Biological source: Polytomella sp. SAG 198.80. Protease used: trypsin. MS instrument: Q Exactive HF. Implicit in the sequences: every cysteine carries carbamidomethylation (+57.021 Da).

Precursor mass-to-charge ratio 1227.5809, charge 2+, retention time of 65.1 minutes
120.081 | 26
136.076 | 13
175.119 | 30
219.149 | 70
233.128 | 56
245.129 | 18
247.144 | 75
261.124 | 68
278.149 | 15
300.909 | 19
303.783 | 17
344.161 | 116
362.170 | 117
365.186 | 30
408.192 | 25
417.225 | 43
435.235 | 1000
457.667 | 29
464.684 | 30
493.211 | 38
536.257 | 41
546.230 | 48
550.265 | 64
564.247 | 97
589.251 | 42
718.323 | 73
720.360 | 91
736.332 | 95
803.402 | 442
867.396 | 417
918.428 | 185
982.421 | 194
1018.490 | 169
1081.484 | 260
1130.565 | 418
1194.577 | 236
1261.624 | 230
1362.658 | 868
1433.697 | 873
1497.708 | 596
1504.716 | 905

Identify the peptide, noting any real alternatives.
VFFPYTMAATMLVDM[+15.9949]GIDPYR (prob. 0.99)

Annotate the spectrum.
175.12 (y1); 435.24 (y3); 550.27 (y4); 720.36 (y6); 867.40 (y7); 982.42 (y8); 1081.48 (y9); 1194.58 (y10); 1497.71 (y13); 247.14 (b2); 417.23 (y3-18); 803.40 (y7-64); 918.43 (y8-64); 1261.62 (y11-64); 1433.70 (y13-64); 219.15 (a2); 344.16 (internal PYT-18); 362.17 (internal PYT); 408.19 (internal FPY); 493.21 (internal PYTM); 564.25 (internal PYTMA); 120.08 (imm. F); 136.08 (imm. Y)

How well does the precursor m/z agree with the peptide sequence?
The mass error is +0.1 ppm, as the calculated m/z is 1227.5808.

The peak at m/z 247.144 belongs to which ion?
The signal at m/z 247.144 is annotated b2: the first 2 residues (VF), charge 1+.